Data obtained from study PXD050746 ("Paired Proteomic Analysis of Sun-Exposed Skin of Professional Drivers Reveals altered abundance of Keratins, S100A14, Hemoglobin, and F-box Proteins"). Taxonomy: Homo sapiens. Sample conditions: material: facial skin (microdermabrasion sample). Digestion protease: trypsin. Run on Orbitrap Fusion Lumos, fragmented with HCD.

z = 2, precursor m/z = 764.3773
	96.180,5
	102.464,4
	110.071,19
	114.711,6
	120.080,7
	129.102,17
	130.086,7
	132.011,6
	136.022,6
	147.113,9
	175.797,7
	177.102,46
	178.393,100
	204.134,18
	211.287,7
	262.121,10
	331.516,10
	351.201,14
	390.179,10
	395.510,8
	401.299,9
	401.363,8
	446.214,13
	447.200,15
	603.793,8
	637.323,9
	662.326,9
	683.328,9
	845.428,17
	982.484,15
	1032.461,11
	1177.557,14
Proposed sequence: (cam)-FGQGVHHAASQFGK
Assignment confidence: strong, 90%
Modifications: carbamidomethylation on the N-terminus
Molecular formula: C68H98N22O19
Calculated mass: 1526.7379 Da
Precursor mass error: +1.4 ppm
Intensity explained: 59%
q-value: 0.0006
Organism: Homo sapiens
Residues whose order the peaks leave open: H7-A8, A9-Q11
Peak assignments:
110.071 imm. H
120.080 imm. F
129.102 y1-H2O
130.086 y1-NH3
147.113 y1
177.102 a1
204.134 y2
262.121 b2
351.201 y3
390.179 b3
446.214 b8++
447.200 b4
637.323 y6
662.326 y13++
683.328 b6
845.428 y8
982.484 y9
1032.461 b10-NH3
1177.557 b11